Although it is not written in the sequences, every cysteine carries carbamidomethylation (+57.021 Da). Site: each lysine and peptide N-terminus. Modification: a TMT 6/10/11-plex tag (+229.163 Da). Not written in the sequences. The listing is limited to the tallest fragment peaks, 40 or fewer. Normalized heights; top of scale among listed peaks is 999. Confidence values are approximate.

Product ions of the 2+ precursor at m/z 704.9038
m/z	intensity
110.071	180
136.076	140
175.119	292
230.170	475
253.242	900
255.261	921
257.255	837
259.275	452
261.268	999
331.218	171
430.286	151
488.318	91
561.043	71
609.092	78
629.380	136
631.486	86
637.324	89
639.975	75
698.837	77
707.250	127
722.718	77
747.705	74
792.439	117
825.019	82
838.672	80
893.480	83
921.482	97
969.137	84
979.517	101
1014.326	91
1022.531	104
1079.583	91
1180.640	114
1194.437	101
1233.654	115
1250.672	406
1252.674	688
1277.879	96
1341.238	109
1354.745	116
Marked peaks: 175.12 is y1 +R; 488.32 is y4 +TVI; 979.52 is y8; 331.22 is b1 +T; 430.29 is b2 +V; 629.38 is b4 +AQ; 792.44 is b5 +Y; 921.48 is b6 +E; 1022.53 is b7 +T; 136.08 is Imm-Y; 230.17 is tag ion
Top candidate: TVAQYETVIR (0.99)
Precursor error: +0.4 ppm
Explained intensity: 20%
Protein match: Centrosomal protein CEP135 (MGAL_10B079780, A0A8B6DNA3)
Precursor neutral mass: 1407.793 Da
Stretches of unproven order: A3-Q4, V8-I9

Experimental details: Source organism: Mytilus galloprovincialis. Sample conditions: run type: fraction series; material: gills; mixed conditions: control, solvent control (acetone) and TDCPP 10 µg/L at 7 and 28 days; extract: high pH reversed-phase peptide fraction; fraction: fraction 7. Digestion enzyme: trypsin. Mass spectrometer used: LTQ Orbitrap Elite.